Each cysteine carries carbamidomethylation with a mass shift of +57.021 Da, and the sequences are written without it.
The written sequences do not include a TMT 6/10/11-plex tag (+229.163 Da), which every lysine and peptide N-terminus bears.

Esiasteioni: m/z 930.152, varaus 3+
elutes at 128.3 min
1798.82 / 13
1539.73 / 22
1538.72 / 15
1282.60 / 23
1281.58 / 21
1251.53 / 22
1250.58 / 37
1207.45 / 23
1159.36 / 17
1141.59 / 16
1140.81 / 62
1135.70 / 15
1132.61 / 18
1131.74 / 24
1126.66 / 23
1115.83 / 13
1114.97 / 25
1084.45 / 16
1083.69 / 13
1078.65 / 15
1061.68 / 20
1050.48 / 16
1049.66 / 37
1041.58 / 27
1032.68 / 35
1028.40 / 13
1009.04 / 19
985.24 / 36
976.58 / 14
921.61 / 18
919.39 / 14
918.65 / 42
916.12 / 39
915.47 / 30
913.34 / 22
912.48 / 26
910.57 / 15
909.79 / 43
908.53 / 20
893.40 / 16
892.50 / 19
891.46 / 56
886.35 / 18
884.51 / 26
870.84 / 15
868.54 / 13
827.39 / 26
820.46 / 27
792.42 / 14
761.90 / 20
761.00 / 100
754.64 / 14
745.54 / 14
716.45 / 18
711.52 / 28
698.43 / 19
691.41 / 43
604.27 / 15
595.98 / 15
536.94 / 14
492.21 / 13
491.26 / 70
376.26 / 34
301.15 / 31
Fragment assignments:
mz,ion
376.26,y1 +K
491.26,y2 +D
604.27,y3 +I
691.41,y4 +S
820.46,y5 +E
891.46,y6 +A
1135.70,y8 +SR(+0.98)
1250.58,y9 +D
754.64,y12^2 +GTV
301.15,b1 +A
792.42,b6
1281.58,b10
1538.72,b13 +GTV
827.39,b14^2 +D
870.84,b15^2 +S
985.24,b17^2 +R(+0.98)A
1049.66,b18^2 +E
1207.45,b21^2 +SID
745.54,y12-H2O^2
711.52,b12-H2O^2
761.00,b13-H2O^2
1140.81,b20-H2O^2
1084.45,b19-NH3^2 or b19-H2O^2
492.21,y2+i
892.50,y6+i
1251.53,y9+i
Candidates, best first:
1) APPPSLTDCIGTVDSR(+0.98)AESIDK, 0.90
Calculated mass: 2787.4366 Da
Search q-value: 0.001
Organism: Homo sapiens
Neutral mass: 2787.434 Da
Residues whose order the peaks leave open: P2-L6, T7-I10, G11-V13

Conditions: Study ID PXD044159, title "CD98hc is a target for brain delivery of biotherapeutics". The specimen is from Homo sapiens. Digested with trypsin. Acquired on Orbitrap Fusion with CID. Expect fragment mass errors of up to 0.5 m/z.